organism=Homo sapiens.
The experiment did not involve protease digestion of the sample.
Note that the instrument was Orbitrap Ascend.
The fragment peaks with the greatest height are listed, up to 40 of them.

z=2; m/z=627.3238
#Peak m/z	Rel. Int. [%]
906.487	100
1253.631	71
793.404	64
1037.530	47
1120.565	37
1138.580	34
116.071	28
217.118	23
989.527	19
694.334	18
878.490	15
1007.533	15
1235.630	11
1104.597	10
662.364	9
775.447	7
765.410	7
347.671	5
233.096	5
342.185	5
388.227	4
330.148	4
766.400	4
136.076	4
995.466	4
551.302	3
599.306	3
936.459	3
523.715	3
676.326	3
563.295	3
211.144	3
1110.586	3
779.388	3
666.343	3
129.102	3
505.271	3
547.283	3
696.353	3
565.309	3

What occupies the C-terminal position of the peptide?
Proline (P)

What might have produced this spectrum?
{"MPIQSHVIMTP": "99%"}

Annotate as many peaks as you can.
mz,ion
116.071,y1
211.144,PI internal
217.118,y2
233.096,MT internal
330.148,y3-H2O
342.185,b3
347.671,b6^2
563.295,PIQSH internal
662.364,PIQSHV internal
666.343,a6
676.326,b6-H2O
694.334,b6
765.410,a7
766.400,y7-H2O
793.404,b7
878.490,a8
906.487,b8
1007.533,y9-H2O
1037.530,b9
1104.597,y10-H2O
1110.586,a10
1120.565,b10-H2O
1138.580,b10

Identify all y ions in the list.
y1 and y2.

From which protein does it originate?
Cyclic AMP-dependent transcription factor ATF-7 (ATF7, P17544), residues 466 to 476.

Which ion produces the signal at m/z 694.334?
The peak at m/z 694.334 is the ion b6, which here means the first 6 residues (MPIQSH), charge 1+.

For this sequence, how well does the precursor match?
Referenced to the computed m/z of 627.3227, the error is +1.8 ppm.